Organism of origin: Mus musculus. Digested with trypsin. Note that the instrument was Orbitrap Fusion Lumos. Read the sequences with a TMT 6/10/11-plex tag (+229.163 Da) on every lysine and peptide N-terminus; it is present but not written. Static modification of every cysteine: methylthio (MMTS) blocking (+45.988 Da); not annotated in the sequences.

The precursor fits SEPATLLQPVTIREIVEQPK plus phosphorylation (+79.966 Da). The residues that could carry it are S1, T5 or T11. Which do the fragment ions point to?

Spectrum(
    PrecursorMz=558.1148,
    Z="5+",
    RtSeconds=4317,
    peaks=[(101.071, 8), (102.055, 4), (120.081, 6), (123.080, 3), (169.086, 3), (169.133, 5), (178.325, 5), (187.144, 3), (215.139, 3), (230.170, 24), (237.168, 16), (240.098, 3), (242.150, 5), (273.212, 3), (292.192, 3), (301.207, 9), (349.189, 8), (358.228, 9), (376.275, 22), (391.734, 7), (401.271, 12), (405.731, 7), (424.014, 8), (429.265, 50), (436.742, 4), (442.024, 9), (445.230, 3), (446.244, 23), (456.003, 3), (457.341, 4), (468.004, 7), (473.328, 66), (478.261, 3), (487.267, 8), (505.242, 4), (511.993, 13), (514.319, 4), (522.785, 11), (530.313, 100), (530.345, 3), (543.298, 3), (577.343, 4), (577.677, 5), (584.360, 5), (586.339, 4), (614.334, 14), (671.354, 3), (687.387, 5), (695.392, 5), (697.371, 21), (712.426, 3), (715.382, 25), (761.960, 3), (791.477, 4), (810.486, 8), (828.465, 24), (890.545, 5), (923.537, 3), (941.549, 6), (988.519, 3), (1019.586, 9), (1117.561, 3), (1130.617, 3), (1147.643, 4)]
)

Assigned site T11: SEPATLLQPVT[+79.9663]IREIVEQPK. Ion evidence (b5 at 715.382, b6 at 828.465 and b7 at 941.549) fits T11, not T5. Ion(s) b2 at 446.244, b5 at 715.382 and b6 at 828.465: match for T11, no match for S1.

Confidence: 99%
Annotation:
| m/z | ion |
|---|---|
| 101.071 | imm Q |
| 102.055 | imm E |
| 230.170 | intact tag |
| 237.168 | y2^2+ |
| 376.275 | y1 |
| 446.244 | b2 |
| 473.328 | y2 |
| 543.298 | b3 |
| 584.360 | y3-NH3 |
| 586.339 | a4 |
| 614.334 | b4 |
| 687.387 | a5 |
| 697.371 | b5-H2O |
| 715.382 | b5 |
| 761.960 | y11-H3PO4^2+ |
| 810.486 | y12-H3PO4^2+ |
| 828.465 | b6 |
| 923.537 | b7-H2O |
| 941.549 | b7 |